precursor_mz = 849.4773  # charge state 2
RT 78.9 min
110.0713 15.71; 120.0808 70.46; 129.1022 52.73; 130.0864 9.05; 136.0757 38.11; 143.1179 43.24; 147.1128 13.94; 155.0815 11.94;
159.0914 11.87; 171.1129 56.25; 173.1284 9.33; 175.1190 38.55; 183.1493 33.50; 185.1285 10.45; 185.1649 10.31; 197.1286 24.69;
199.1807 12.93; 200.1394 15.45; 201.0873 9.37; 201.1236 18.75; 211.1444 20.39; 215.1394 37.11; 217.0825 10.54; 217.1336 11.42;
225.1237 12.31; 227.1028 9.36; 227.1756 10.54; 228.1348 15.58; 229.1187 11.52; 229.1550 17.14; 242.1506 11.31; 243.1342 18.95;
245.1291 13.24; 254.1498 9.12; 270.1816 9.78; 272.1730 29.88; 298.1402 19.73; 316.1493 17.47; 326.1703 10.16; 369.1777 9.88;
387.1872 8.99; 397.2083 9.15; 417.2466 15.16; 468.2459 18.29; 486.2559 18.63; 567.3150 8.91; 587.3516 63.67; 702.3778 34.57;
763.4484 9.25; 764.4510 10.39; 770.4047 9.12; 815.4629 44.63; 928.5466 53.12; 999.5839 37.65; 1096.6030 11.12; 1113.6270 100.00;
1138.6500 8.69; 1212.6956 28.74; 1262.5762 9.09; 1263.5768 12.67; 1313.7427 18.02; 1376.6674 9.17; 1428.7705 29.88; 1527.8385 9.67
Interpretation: AVVDTVNALIDGILER (prob. 0.99)
Modified residues: none | Chemical formula: C74H128N20O25 | Cleavages seen: 12 of 15 | Order not shown by the fragments: A1-V2, G12-I13, L14-E15
Ion assignments:
mz,ion
143.1179,a2+
171.1129,b2+
173.1284,internal-TV-CO
175.1190,y1+
185.1285,internal-AL
199.1807,internal-LI-CO
201.1236,internal-TV
215.1394,internal-LE-CO
217.0825,internal-DT
225.1237,internal-LE-H2O
227.1756,internal-LI
229.1187,internal-ID
243.1342,internal-LE
270.1816,b3+
298.1402,internal-VDT-H2O
316.1493,internal-VDT
417.2466,y3+
468.2459,b5-H2O+
486.2559,b5+
567.3150,b6-H2O+
587.3516,y5+
702.3778,y6+
770.4047,b8+
815.4629,y7+
928.5466,y8+
999.5839,y9+
1096.6030,y10-NH3+
1113.6270,y10+
1212.6956,y11+
1313.7427,y12+
1428.7705,y13+
1527.8385,y14+

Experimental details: The proteins were cleaved with trypsin. Spectra were recorded on Orbitrap Exploris 480 using HCD fragmentation.